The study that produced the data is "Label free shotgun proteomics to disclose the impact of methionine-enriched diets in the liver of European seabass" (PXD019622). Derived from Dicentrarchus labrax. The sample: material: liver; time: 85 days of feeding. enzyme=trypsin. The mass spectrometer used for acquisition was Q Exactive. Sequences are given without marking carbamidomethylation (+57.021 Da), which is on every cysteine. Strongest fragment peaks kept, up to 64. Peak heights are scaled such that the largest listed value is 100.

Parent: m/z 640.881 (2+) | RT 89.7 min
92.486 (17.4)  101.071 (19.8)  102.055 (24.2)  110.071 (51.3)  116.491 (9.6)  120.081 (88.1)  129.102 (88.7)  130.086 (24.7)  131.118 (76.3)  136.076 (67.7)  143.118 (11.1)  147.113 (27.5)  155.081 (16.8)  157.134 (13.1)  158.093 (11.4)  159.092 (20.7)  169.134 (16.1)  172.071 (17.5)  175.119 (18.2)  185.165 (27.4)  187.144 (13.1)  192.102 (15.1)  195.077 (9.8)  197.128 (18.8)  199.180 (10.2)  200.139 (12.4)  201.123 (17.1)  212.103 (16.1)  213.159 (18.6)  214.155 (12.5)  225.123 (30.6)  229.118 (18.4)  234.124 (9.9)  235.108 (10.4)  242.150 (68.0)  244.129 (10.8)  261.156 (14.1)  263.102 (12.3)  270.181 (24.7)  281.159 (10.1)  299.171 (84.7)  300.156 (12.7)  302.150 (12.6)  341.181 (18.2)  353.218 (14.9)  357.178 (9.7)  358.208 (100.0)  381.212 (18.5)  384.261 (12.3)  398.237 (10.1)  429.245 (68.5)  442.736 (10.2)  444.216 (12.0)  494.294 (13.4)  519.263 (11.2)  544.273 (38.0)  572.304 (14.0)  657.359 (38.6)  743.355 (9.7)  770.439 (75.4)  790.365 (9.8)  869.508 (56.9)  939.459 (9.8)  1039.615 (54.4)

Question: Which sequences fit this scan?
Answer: LQGLVLIDAPNK
Conf.: confident
Next best: nothing close

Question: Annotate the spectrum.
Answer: [(147.113, "y1"), (261.156, "y2"), (358.208, "y3"), (429.245, "y4"), (544.273, "y5"), (657.359, "y6"), (770.439, "y7"), (869.508, "y8"), (1039.615, "y10"), (242.150, "b2"), (299.171, "b3"), (129.102, "y1-H2O"), (130.086, "y1-NH3"), (244.129, "y2-NH3"), (341.181, "y3-NH3"), (225.123, "b2-NH3"), (281.159, "b3-H2O"), (494.294, "b5-NH3"), (214.155, "a2"), (185.165, "int LV-CO"), (201.123, "int ID-CO"), (212.103, "int PN"), (213.159, "int LV"), (229.118, "int ID"), (270.181, "int GLV"), (300.156, "int IDA"), (398.237, "int QGLV"), (101.071, "immonium Q")]

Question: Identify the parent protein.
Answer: 2-oxo-4-hydroxy-4-carboxy-5-ureidoimidazoline decarboxylase (PRHOXNB, E6ZIS3), residues 162 to 173.

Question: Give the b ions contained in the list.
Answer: b2 and b3.

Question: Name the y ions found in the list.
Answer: y1, y2, y3, y4, y5, y6, y7, y8 and y10.

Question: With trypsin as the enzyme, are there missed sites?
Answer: No, none.